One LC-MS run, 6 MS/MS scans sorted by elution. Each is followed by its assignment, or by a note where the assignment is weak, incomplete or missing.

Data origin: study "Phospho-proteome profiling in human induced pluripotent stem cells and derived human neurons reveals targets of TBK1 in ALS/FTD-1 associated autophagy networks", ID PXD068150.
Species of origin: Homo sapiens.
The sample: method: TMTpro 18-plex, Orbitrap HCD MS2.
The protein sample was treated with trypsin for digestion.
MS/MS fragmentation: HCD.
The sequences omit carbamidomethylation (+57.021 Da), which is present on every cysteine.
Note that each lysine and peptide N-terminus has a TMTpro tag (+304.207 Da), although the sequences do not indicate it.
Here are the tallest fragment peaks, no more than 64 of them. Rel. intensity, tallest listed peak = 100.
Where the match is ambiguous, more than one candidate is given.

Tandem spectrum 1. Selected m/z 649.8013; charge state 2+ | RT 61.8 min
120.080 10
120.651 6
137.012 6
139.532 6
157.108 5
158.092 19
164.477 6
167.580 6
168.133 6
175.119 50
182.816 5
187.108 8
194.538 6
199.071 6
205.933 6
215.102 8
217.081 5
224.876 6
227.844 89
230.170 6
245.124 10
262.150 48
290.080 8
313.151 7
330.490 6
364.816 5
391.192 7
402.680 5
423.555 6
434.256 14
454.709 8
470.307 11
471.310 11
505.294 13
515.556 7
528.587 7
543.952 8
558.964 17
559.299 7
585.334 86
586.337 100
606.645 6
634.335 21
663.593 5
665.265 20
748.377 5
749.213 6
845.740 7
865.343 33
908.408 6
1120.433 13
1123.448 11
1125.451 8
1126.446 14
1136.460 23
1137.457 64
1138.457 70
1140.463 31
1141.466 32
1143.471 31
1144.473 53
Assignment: EAENCESR
How sure: 99%
Other contenders: none
Elemental formula: C44[13C]7H84N14[15N]2O21S; Monoisotopic mass: 1297.5893 Da; Error: -1.0 ppm; Share of listed intensity explained: 23%; Protein match: Structure-specific endonuclease subunit SLX4 (SLX4, Q8IY92); Precursor neutral mass: 1297.588 Da
Peak labels:
120.080 10 ?
120.651 6 ?
137.012 6 ?
139.532 6 ?
157.108 5 y1-H2O
158.092 19 y1-NH3
164.477 6 ?
167.580 6 ?
168.133 6 ?
175.119 50 y1
182.816 5 ?
187.108 8 ?
194.538 6 ?
199.071 6 ?
205.933 6 ?
215.102 8 ?
217.081 5 ?
224.876 6 ?
227.844 89 ?
230.170 6 ?
245.124 10 y2-NH3
262.150 48 y2
290.080 8 ?
313.151 7 ?
330.490 6 ?
364.816 5 ?
391.192 7 y3
402.680 5 ?
423.555 6 ?
434.256 14 b1
454.709 8 ?
470.307 11 ?
471.310 11 ?
505.294 13 b2
515.556 7 ?
528.587 7 ?
543.952 8 ?
558.964 17 ?
559.299 7 ?
585.334 86 ?
586.337 100 ?
606.645 6 ?
634.335 21 b3
663.593 5 ?
665.265 20 y5
748.377 5 b4
749.213 6 ?
845.740 7 ?
865.343 33 y7
908.408 6 b5
1120.433 13 ?
1123.448 11 ?
1125.451 8 ?
1126.446 14 ?
1136.460 23 ?
1137.457 64 ?
1138.457 70 ?
1140.463 31 ?
1141.466 32 ?
1143.471 31 ?
1144.473 53 ?

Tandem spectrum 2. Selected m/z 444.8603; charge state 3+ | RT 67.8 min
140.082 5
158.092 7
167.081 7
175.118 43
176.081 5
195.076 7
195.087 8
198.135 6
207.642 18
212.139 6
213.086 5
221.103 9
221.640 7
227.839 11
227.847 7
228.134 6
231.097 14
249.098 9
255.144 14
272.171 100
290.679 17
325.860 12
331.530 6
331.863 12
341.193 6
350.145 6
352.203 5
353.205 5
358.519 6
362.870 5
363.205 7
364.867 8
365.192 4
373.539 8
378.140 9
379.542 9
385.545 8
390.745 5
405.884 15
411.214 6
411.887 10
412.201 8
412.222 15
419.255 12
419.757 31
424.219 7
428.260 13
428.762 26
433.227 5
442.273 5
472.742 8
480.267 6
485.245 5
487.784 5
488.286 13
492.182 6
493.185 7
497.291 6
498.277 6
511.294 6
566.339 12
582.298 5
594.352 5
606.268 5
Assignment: HS(+79.97)PSTS(+79.97)PR
How sure: 65%
Other contenders: HSPS(+79.97)TS(+79.97)PR 10%; HSPST(+79.97)S(+79.97)PR 5%
Protein match: Nuclear factor of activated T-cells, cytoplasmic 1 (NFATC1, O95644); Precursor neutral mass: 1331.559 Da
Peak labels for the leading candidate:
140.082 5 ?
158.092 7 y1-NH3
167.081 7 ?
175.118 43 y1
176.081 5 ?
195.076 7 ?
195.087 8 ?
198.135 6 ?
207.642 18 ?
212.139 6 ?
213.086 5 ?
221.103 9 ?
221.640 7 b1 2+
227.839 11 ?
227.847 7 ?
228.134 6 ?
231.097 14 ?
249.098 9 ?
255.144 14 y2-NH3
272.171 100 y2
290.679 17 ?
325.860 12 ?
331.530 6 ?
331.863 12 ?
341.193 6 y3-H3PO4
350.145 6 ?
352.203 5 ?
353.205 5 ?
358.519 6 ?
362.870 5 ?
363.205 7 ?
364.867 8 ?
365.192 4 ?
373.539 8 ?
378.140 9 ?
379.542 9 ?
385.545 8 ?
390.745 5 ?
405.884 15 ?
411.214 6 ?
411.887 10 ?
412.201 8 precursor-H3PO4 3+
412.222 15 ?
419.255 12 ?
419.757 31 ?
424.219 7 ?
428.260 13 ?
428.762 26 ?
433.227 5 ?
442.273 5 b1
472.742 8 ?
480.267 6 ?
485.245 5 ?
487.784 5 ?
488.286 13 ?
492.182 6 ?
493.185 7 ?
497.291 6 ?
498.277 6 ?
511.294 6 b2-H3PO4
566.339 12 ?
582.298 5 ?
594.352 5 ?
606.268 5 ?

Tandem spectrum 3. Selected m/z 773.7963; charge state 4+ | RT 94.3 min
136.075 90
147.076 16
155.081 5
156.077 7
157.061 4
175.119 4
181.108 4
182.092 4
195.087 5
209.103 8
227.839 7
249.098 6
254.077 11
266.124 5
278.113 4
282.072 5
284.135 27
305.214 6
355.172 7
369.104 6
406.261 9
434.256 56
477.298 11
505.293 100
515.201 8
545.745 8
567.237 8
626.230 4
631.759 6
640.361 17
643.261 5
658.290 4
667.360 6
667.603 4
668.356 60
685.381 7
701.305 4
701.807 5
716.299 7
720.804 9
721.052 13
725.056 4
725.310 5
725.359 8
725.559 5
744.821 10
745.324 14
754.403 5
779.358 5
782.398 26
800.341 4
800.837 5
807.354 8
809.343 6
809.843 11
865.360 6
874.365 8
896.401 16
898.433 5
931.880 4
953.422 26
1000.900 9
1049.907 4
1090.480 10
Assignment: EAYNDS(+79.97)S(+79.97)DEESSSHHGPGVQCAHQ
How sure: 90%
Other contenders: none
Elemental formula: C112[13C]7H177N35[15N]2O54P2S; Monoisotopic mass: 3091.1613 Da; Error: -1.7 ppm; Share of listed intensity explained: 76%; Protein match: DnaJ homolog subfamily A member 2 (DNAJA2, O60884); Precursor neutral mass: 3091.156 Da
Peak labels:
136.075 90 immonium Y
147.076 16 y1
155.081 5 internal GP
156.077 7 ?
157.061 4 ?
175.119 4 ?
181.108 4 internal AH-CO
182.092 4 ?
195.087 5 internal HG
209.103 8 internal AH
227.839 7 ?
249.098 6 ?
254.077 11 ?
266.124 5 y2-H2O
278.113 4 internal YN
282.072 5 ?
284.135 27 y2
305.214 6 intact tag
355.172 7 y3
369.104 6 ?
406.261 9 a1
434.256 56 b1
477.298 11 a2
505.293 100 b2
515.201 8 y4
545.745 8 y10 2+
567.237 8 ?
626.230 4 y5-NH3
631.759 6 ?
640.361 17 a3
643.261 5 y5
658.290 4 ?
667.360 6 ?
667.603 4 ?
668.356 60 b3
685.381 7 ?
701.305 4 y13 2+
701.807 5 y13 2+ M+1
716.299 7 ?
720.804 9 ?
721.052 13 ?
725.056 4 ?
725.310 5 ?
725.359 8 ?
725.559 5 ?
744.821 10 y14 2+
745.324 14 y14 2+ M+1
754.403 5 a4
779.358 5 ?
782.398 26 b4
800.341 4 y15-H2O 2+
800.837 5 y15-NH3 2+
807.354 8 ?
809.343 6 y15 2+
809.843 11 y15 2+ M+1
865.360 6 ?
874.365 8 ?
896.401 16 y8
898.433 5 ?
931.880 4 ?
953.422 26 y9
1000.900 9 ?
1049.907 4 b16-H3PO4 2+
1090.480 10 y10

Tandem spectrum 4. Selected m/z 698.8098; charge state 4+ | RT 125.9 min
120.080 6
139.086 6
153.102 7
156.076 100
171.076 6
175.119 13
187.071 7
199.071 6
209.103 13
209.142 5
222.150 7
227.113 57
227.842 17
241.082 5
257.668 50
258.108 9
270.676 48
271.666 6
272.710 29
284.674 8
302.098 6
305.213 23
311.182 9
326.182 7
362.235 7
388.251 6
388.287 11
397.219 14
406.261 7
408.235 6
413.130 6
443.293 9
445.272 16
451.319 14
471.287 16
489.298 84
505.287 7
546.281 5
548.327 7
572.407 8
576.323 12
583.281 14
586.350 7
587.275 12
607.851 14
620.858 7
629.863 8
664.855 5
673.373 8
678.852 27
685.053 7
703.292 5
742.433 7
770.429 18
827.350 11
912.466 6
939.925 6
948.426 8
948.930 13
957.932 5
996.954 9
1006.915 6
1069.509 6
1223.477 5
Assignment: TT(+79.97)PPPGRPPAPSS(+79.97)EEEDGEAVAH
How sure: 50%
Other contenders: TT(+79.97)PPPGRPPAPS(+79.97)SEEEDGEAVAH 45%
Protein match: Protein LRATD2 (LRATD2, Q96KN1); Precursor neutral mass: 2791.210 Da
Peak labels for the leading candidate:
120.080 6 ?
139.086 6 ?
153.102 7 ?
156.076 100 y1
171.076 6 ?
175.119 13 ?
187.071 7 ?
199.071 6 ?
209.103 13 y2-H2O
209.142 5 ?
222.150 7 ?
227.113 57 y2
227.842 17 ?
241.082 5 ?
257.668 50 ?
258.108 9 internal GEA
270.676 48 ?
271.666 6 ?
272.710 29 ?
284.674 8 ?
302.098 6 internal EDG
305.213 23 intact tag
311.182 9 internal PGR
326.182 7 y3
362.235 7 ?
388.251 6 ?
388.287 11 ?
397.219 14 y4
406.261 7 b1
408.235 6 internal PPGR
413.130 6 ?
443.293 9 ?
445.272 16 ?
451.319 14 ?
471.287 16 ?
489.298 84 b2-H3PO4
505.287 7 internal PPPGR
546.281 5 b7 2+
548.327 7 ?
572.407 8 ?
576.323 12 internal PGRPPA
583.281 14 y6
586.350 7 b3-H3PO4
587.275 12 b2
607.851 14 ?
620.858 7 ?
629.863 8 b10-H3PO4 2+
664.855 5 ?
673.373 8 ?
678.852 27 b10 2+
685.053 7 ?
703.292 5 ?
742.433 7 ?
770.429 18 ?
827.350 11 y8
912.466 6 ?
939.925 6 ?
948.426 8 ?
948.930 13 ?
957.932 5 ?
996.954 9 ?
1006.915 6 ?
1069.509 6 ?
1223.477 5 ?

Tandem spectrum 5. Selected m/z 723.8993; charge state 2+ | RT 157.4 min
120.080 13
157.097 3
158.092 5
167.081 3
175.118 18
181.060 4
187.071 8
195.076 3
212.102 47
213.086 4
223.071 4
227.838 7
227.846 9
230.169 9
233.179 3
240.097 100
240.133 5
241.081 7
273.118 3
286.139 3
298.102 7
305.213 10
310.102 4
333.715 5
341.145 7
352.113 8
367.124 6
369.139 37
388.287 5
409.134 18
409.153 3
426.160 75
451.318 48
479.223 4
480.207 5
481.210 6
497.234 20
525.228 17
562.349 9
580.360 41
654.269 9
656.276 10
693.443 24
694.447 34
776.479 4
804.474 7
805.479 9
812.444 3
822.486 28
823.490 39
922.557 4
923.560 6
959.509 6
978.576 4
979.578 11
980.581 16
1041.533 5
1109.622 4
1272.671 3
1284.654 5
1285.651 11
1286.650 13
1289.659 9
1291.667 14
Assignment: TTGFTFVVDR
How sure: 90%
Other contenders: none
Elemental formula: C60[13C]7H104N14[15N]2O19; Monoisotopic mass: 1445.7839 Da; Error: +0.1 ppm; Share of listed intensity explained: 7%; Protein match: Lysocardiolipin acyltransferase 1 (LCLAT1, Q6UWP7); Precursor neutral mass: 1445.784 Da
Peak labels:
120.080 13 immonium F
157.097 3 ?
158.092 5 y1-NH3
167.081 3 ?
175.118 18 y1
181.060 4 ?
187.071 8 ?
195.076 3 ?
212.102 47 ?
213.086 4 ?
223.071 4 ?
227.838 7 ?
227.846 9 ?
230.169 9 ?
233.179 3 ?
240.097 100 ?
240.133 5 ?
241.081 7 ?
273.118 3 y2-NH3
286.139 3 ?
298.102 7 ?
305.213 10 intact tag
310.102 4 ?
333.715 5 ?
341.145 7 ?
352.113 8 ?
367.124 6 ?
369.139 37 ?
388.287 5 ?
409.134 18 ?
409.153 3 ?
426.160 75 ?
451.318 48 ?
479.223 4 ?
480.207 5 ?
481.210 6 ?
497.234 20 ?
525.228 17 ?
562.349 9 ?
580.360 41 ?
654.269 9 ?
656.276 10 ?
693.443 24 ?
694.447 34 ?
776.479 4 ?
804.474 7 ?
805.479 9 ?
812.444 3 b5
822.486 28 ?
823.490 39 ?
922.557 4 ?
923.560 6 ?
959.509 6 b6
978.576 4 ?
979.578 11 ?
980.581 16 ?
1041.533 5 y9
1109.622 4 ?
1272.671 3 b9
1284.654 5 ?
1285.651 11 ?
1286.650 13 ?
1289.659 9 ?
1291.667 14 ?

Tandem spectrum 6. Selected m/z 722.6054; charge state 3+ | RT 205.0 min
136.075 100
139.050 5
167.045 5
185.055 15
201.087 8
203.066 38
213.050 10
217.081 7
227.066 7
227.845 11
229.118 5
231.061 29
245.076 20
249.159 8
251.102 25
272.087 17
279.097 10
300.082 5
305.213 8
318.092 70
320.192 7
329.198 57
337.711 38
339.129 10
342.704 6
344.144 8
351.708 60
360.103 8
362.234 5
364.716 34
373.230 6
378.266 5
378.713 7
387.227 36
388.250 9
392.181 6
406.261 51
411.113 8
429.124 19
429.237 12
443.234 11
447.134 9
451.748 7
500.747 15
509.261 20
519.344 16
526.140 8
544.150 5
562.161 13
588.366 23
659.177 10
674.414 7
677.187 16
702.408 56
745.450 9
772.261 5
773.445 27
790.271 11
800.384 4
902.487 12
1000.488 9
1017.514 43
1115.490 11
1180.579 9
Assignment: TLS(+79.97)NAEDYLDDEDS(+79.97)D
How sure: 99%
Other contenders: none
Elemental formula: C76[13C]7H127N17[15N]2O44P2; Monoisotopic mass: 2164.7935 Da; Error: +0.4 ppm; Share of listed intensity explained: 57%; Protein match: Osteoclast-stimulating factor 1 (OSTF1, Q92882); Precursor neutral mass: 2164.794 Da
Peak labels:
136.075 100 immonium Y
139.050 5 ?
167.045 5 ?
185.055 15 ?
201.087 8 internal AE
203.066 38 y2-H3PO4
213.050 10 ?
217.081 7 internal ED-CO
227.066 7 internal ED-H2O
227.845 11 ?
229.118 5 internal LD
231.061 29 internal DD
245.076 20 internal ED
249.159 8 ?
251.102 25 internal DY-CO
272.087 17 ?
279.097 10 internal DY
300.082 5 ?
305.213 8 intact tag
318.092 70 y3-H3PO4
320.192 7 ?
329.198 57 ?
337.711 38 ?
339.129 10 ?
342.704 6 ?
344.144 8 internal LDD
351.708 60 ?
360.103 8 internal DDE
362.234 5 ?
364.716 34 ?
373.230 6 ?
378.266 5 a1
378.713 7 ?
387.227 36 ?
388.250 9 ?
392.181 6 internal DYL
406.261 51 b1
411.113 8 ?
429.124 19 ?
429.237 12 ?
443.234 11 ?
447.134 9 y4-H3PO4
451.748 7 ?
500.747 15 ?
509.261 20 ?
519.344 16 b2
526.140 8 ?
544.150 5 ?
562.161 13 y5-H3PO4
588.366 23 b3-H3PO4
659.177 10 ?
674.414 7 ?
677.187 16 y6-H3PO4
702.408 56 b4-H3PO4
745.450 9 ?
772.261 5 ?
773.445 27 b5-H3PO4
790.271 11 y7-H3PO4
800.384 4 b4
902.487 12 b6-H3PO4
1000.488 9 ?
1017.514 43 b7-H3PO4
1115.490 11 b7
1180.579 9 b8-H3PO4